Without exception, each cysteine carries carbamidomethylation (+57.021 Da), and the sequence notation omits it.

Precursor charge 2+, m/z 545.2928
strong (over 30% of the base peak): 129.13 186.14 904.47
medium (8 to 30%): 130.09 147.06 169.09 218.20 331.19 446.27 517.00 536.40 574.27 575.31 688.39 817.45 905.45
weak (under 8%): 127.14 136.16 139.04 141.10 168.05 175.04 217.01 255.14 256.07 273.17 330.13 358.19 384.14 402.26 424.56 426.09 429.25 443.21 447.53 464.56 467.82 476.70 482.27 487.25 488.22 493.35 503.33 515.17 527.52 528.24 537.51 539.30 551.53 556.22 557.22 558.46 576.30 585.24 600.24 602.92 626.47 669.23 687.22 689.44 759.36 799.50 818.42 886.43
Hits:
1. GKSEIEDLAK | very high, 99%
Modifications: none | Elemental formula: C46H80N12O18 | Intensity explained: 74% | Cleavages seen: 9 of 9 | Observed mass: 1088.571 Da | Order not shown by the fragments: none
Fragment assignments: 129.13 y1-H2O, 147.06 y1, 168.05 b2-H2O, 169.09 b2-NH3, 186.14 b2, 218.20 y2, 255.14 b3-H2O, 273.17 b3, 331.19 y3, 384.14 b4-H2O, 402.26 b4, 429.25 y4-NH3, 446.27 y4, 487.25 a5, 517.00 y9++, 536.40 precursor-H2O++, 575.31 y5, 576.30 y5 isotope, 688.39 y6, 689.44 y6 isotope, 759.36 b7, 799.50 y7-H2O, 817.45 y7, 818.42 y7 isotope, 886.43 y8-H2O, 904.47 y8, 905.45 y8 isotope

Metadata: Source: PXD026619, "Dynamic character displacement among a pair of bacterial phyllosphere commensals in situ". The study covers Rhizobium sp. Leaf68 and Sphingomonas sp. Leaf257. Enzyme: trypsin. Data were collected with HCD fragmentation on Orbitrap Fusion. MS2 resolution: low (0.5 m/z tolerance).